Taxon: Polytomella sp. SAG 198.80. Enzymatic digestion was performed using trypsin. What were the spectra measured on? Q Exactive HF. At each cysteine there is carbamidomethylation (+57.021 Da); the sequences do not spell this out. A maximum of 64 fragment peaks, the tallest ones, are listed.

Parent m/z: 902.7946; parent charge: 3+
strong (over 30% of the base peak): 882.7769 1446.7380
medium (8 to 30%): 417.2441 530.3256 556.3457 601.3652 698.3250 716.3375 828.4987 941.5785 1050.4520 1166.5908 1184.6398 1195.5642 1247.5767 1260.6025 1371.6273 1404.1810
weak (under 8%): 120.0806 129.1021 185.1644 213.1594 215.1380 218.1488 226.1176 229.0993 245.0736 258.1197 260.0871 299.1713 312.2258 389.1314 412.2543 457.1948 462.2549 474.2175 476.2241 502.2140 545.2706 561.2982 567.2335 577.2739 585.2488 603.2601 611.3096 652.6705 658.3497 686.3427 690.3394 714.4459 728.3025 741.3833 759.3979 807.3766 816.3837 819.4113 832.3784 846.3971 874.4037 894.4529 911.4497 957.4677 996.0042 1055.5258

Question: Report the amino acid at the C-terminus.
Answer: Lysine, symbol K.

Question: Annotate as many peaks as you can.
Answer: y2 +AK = 218.1488, y4 +AQ = 417.2441, y5 +I = 530.3256, y6 +A = 601.3652, y7 +I = 714.4459, y8 +N = 828.4987, y9 +I = 941.5785, y11 +NE = 1184.6398, y13 +FD = 1446.7380, y18²⁺ = 996.0042, b3 +SGD = 260.0871, b4 +E = 389.1314, b5 +L = 502.2140, b6 +T = 603.2601, b7 +L = 716.3375, b12 = 1260.6025, y1-H2O = 129.1021, b6-H2O = 585.2488, b7-H2O = 698.3250, b16-H2O²⁺ = 874.4037, a5 = 474.2175, int. NIA = 299.1713, int. INIA = 412.2543, imm(F) = 120.0806

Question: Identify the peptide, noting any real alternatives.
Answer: SGDELTLMADKVFDNEINIAIAQAK - very high, 99%

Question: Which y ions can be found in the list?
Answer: y2, y4, y5, y6, y7, y8, y9, y11, y13 and y18.

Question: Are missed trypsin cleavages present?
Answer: Count: 1. Location: after K11.

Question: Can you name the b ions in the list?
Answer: b3, b4, b5, b6, b7 and b12.

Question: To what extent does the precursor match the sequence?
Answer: The calculated m/z comes out at 902.7933, for an error of +1.4 ppm.